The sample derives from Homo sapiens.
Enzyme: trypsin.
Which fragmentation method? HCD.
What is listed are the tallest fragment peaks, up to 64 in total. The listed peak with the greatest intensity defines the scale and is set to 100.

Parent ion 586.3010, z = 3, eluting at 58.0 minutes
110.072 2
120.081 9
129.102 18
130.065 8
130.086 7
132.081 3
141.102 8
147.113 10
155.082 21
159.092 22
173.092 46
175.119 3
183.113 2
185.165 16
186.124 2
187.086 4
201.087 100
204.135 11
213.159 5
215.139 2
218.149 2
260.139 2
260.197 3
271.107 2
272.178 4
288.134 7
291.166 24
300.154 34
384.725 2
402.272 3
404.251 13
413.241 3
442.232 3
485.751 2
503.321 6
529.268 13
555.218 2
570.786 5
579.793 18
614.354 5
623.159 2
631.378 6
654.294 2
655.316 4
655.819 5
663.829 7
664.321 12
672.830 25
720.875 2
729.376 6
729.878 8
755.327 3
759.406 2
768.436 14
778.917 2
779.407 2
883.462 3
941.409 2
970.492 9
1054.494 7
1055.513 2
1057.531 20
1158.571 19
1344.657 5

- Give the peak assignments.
  147.113 → y1 +K
204.135 → y2 +G
291.166 → y3 +S
404.251 → y4 +L
503.321 → y5 +V
631.378 → y6 +Q
768.436 → y7 +H
384.725 → y7^2
883.462 → y8 +D
442.232 → y8^2
970.492 → y9 +S
485.751 → y9^2
1057.531 → y10 +S
529.268 → y10^2
1158.571 → y11 +T
579.793 → y11^2
1344.657 → y12 +W
672.830 → y12^2
729.376 → y13^2 +I
778.917 → y14^2 +V
201.087 → b2 +AE
300.154 → b3 +V
413.241 → b4 +I
129.102 → y1-H2O
130.086 → y1-NH3
186.124 → y2-H2O
614.354 → y6-NH3
570.786 → y11-H2O^2
663.829 → y12-H2O^2
664.321 → y12-NH3^2
173.092 → a2
185.165 → int VI-CO
213.159 → int VI
260.139 → int WT-CO
288.134 → int WT
110.072 → immonium H
159.092 → immonium W
729.878 → y13^2 isotope

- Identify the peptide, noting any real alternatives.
  AEVIWTSSDHQVLSGK
Certainty: 99%

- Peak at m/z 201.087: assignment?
  The peak at m/z 201.087 comes from b2, that is, the first 2 residues (AE), charge 1+.

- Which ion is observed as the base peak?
  The annotation at m/z 201.087 is b2, which stands for the first 2 residues (AE), charge 1+.

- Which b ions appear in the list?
  b2, b3 and b4.